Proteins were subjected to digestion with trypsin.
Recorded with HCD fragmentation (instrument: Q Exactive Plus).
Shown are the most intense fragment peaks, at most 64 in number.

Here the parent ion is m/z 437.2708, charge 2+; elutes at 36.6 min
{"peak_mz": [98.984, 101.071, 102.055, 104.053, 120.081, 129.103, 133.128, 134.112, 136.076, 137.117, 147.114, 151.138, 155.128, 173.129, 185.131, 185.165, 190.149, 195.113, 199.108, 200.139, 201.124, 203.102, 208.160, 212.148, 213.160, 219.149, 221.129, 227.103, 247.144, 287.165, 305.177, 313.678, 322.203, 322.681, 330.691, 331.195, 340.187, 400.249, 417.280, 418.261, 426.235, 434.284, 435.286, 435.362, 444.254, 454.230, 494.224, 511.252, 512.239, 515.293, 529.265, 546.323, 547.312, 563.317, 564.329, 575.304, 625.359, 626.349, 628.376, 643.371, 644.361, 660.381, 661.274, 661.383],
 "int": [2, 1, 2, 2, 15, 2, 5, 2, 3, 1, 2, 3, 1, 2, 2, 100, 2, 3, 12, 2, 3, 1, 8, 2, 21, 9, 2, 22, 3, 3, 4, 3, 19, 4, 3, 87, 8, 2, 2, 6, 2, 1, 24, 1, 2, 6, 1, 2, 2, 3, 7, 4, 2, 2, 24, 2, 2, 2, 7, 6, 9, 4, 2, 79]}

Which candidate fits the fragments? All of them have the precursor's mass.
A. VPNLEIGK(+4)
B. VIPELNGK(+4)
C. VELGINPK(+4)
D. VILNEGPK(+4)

It is B, VIPELNGK(+4). Number of matched b and y ions: 2 for A, 8 for B, 2 for C and 5 for D.

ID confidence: 0.99
Annotation:
185.165  a2
331.195  y6^2
661.383  y6
435.286  y4
564.329  y5
227.103  internal-PE
213.160  b2
322.203  y3
199.108  internal-PE-CO
644.361  y6-NH3
208.160  y2
340.187  internal-IPE
418.261  y4-NH3
643.371  y6-H2O
454.230  internal-PELN
133.128  y1-H2O
546.323  y5-H2O
322.681  y6-NH3^2
305.177  y3-NH3
151.138  y1
102.055  imm. E
511.252  internal-PELNG
134.112  y1-NH3
190.149  y2-H2O
417.280  y4-H2O